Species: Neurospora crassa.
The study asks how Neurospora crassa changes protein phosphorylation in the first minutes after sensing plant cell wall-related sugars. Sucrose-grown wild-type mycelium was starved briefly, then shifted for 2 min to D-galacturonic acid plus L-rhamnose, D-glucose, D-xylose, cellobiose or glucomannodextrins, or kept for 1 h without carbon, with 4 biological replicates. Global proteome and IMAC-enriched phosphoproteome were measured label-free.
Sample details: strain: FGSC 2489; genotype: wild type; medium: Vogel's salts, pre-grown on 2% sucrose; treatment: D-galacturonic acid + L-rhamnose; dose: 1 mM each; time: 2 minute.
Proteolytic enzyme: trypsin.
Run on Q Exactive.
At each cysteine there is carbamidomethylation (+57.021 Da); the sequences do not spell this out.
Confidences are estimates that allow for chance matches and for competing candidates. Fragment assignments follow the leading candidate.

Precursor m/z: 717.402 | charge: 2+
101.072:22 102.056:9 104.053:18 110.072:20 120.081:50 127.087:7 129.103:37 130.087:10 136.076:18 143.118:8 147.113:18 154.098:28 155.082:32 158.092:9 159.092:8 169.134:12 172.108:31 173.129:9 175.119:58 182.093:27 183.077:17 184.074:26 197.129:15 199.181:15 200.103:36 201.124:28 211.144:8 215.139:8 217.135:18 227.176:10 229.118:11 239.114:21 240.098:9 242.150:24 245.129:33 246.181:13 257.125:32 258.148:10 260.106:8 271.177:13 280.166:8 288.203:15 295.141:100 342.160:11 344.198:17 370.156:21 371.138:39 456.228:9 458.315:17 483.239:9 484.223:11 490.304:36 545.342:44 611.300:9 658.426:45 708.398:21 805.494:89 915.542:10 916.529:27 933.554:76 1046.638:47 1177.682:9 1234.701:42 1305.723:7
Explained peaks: y1 at 175.119, y2 at 288.203, y5 at 545.342, y6 at 658.426, y7 at 805.494, y8 at 933.554, y9 at 1046.638, y10 at 1177.682, y11 at 1234.701, b2 at 200.103, b3 at 257.125, y1-NH3 at 158.092, y2-NH3 at 271.177, y8-H2O at 915.542, y8-NH3 at 916.529, b2-H2O at 182.093, b2-NH3 at 183.077, b3-H2O at 239.114, b3-NH3 at 240.098, b4-H2O at 370.156, b4-NH3 at 371.138, b5-H2O at 483.239, b5-NH3 at 484.223, b6-H2O at 611.300, a1 at 101.072, a2 at 172.108, prec-H2O 2+ at 708.398, int LS-CO at 173.129, int IL-CO at 199.181, int LS at 201.124, int IL at 227.176, int LQ at 242.150, int AGM at 260.106, immonium M at 104.053, immonium F at 120.081
Proposed peptide: QAGMLQFLSGILR
How sure: confident
Could also be: n/a
Mods: none | Chemical formula: C64H108N18O17S | Share of listed intensity explained: 63% | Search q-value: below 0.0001 | Neutral mass: 1432.789 Da | Residues the ladder does not order: Q1-A2, S9-I11